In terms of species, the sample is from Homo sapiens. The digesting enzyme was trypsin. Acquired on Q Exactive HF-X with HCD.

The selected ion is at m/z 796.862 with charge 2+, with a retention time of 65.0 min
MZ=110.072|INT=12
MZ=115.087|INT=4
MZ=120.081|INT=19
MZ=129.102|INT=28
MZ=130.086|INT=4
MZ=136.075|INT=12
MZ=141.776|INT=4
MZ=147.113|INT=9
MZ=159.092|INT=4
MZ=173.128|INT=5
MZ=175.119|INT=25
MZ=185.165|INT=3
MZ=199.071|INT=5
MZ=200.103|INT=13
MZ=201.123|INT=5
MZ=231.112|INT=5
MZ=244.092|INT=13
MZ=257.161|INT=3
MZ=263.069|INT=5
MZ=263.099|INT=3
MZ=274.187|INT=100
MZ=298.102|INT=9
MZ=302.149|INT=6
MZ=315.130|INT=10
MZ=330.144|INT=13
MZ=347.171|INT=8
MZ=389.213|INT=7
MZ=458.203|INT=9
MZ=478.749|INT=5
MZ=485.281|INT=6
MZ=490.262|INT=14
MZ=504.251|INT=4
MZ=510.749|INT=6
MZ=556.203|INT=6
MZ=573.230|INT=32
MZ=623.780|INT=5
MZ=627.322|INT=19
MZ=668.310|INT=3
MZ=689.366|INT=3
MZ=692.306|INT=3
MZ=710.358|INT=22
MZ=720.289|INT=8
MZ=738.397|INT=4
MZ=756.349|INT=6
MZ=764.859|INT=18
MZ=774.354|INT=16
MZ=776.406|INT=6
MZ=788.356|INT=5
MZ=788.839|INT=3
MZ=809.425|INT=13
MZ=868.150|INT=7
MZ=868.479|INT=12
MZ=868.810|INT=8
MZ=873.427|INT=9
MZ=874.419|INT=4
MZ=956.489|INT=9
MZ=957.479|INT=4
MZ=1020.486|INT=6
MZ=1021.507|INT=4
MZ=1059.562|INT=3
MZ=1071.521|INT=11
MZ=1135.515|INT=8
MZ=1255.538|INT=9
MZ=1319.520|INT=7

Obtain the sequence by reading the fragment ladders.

Given a precursor m/z of 796.862 and a charge of 2+, the neutral mass equals 1591.709 Da.

Starting from water plus a proton (19.018), the y series reads from the C-terminus:
y1 175.119: +156.101 = R
y2 274.187: +99.068 = V
y3 389.213: +115.026 = D
y4 490.262: +101.049 = T
y5 627.322: +137.060 = H
y6 774.354: +147.032 = M(+15.99)
y7 873.427: +99.073 = V
y8 1020.486: +147.059 = F
y9 1135.515: +115.029 = D
What remains between the final y ion and the whole peptide (MH+)? 457.20 = an unread stretch

b ions in order from the N-terminus, measured from a proton (1.007):
b ion 330.144: +329.137 = an unread stretch
b ion 458.203: +128.059 = Q
b ion 573.230: +115.027 = D
b ion 720.289: +147.059 = F
b ion 1319.520: +599.231 = an unread stretch
From the last b ion up to MH+ less water: 255.19 = perhaps R + V (order unknown)

Result: <329.137>QDFVM[Oxidation]HTDVR, incomplete where a mass is shown.

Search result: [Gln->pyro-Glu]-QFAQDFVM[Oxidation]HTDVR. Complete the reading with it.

[Gln->pyro-Glu]-QFA accounts for the 329.137 gap (calc. 329.138).
Whole peptide: calculated 1591.709 Da, measured 1591.709.

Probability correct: 0.99
Peaks accounted for: imm(H) (110.072), imm(F) (120.081), y1 (175.119), internal AQ (200.103), a2 (231.112), internal QD (244.092), y2-NH3 (257.161), y2 (274.187), a3 (302.149), internal AQD (315.130), b3 (330.144), internal FAQ (347.171), y3 (389.213), b4 (458.203), y8-CH4SO^2 (478.749), y4 (490.262), y8^2 (510.749), b5-NH3 (556.203), b5 (573.230), y10-NH3^2 (623.780), y5 (627.322), a6 (692.306), y6-CH4SO (710.358), b6 (720.289), y6-H2O (756.349), precursor-CH4SO^2 (764.859), y6 (774.354), precursor-NH3^2 (788.356), y7-CH4SO (809.425), y7 (873.427), y8-CH4SO (956.489), y8 (1020.486), y9-CH4SO (1071.521), y9 (1135.515), b11-CH4SO (1255.538), b11 (1319.520)